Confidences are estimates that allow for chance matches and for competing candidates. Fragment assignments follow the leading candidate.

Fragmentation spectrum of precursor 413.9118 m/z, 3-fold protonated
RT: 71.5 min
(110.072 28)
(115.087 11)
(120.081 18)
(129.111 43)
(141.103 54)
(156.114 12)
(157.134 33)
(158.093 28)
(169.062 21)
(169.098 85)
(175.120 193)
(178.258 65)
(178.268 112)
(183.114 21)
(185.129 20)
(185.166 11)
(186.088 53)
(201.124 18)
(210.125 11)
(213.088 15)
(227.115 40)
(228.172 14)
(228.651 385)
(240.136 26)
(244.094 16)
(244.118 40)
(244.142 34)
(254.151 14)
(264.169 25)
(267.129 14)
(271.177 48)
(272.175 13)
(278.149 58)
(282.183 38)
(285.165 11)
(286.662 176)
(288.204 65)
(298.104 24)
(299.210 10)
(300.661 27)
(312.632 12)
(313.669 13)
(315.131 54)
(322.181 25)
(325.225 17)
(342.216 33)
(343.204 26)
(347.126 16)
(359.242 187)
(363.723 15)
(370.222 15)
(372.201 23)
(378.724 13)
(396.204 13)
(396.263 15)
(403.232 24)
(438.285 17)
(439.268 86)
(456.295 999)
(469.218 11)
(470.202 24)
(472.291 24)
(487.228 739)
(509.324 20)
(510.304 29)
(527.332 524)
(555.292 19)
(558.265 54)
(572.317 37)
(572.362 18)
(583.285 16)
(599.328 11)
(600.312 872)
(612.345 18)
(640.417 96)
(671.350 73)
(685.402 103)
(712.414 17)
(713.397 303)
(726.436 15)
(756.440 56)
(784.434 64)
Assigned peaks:
  175.120 y1+
  288.204 y2+
  359.242 y3+
  456.295 y4+
  228.651 y4++
  527.332 y5+
  264.169 y5++
  640.417 y6+
  244.142 b2+
  372.201 b3+
  487.228 b4+
  244.118 b4++
  600.312 b5+
  300.661 b5++
  713.397 b6+
  784.434 b7+
  158.093 y1-NH3+
  271.177 y2-NH3+
  342.216 y3-NH3+
  438.285 y4-H2O+
  439.268 y4-NH3+
  510.304 y5-NH3+
  227.115 b2-NH3+
  469.218 b4-H2O+
  470.202 b4-NH3+
  583.285 b5-NH3+
  572.317 a5+
  685.402 a6+
  756.440 a7+
  141.103 internal AP-CO
  157.134 internal IA-CO
  169.098 internal AP
  185.129 internal IA
  240.136 internal APA
  244.094 internal QD
  282.183 internal IAP
Peptide candidates:
- SRQDLIAPALR (near certain, 99%)
Modified residues: none; Molecular formula: C53H94N18O16; Calculated mass: 1238.7095 Da; Error: +3.3 ppm; Share of listed intensity explained: 80%; Backbone bonds with an ion: 9 of 10; From protein: Glutathione hydrolase proenzyme (ggt2, Q2K4E4); Position in protein: 151-161; Precursor neutral mass: 1238.714 Da

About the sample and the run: The origin of the sample is Rhizobium etli CFN 42. Digest: trypsin. Fragmentation by HCD; spectra measured on LTQ.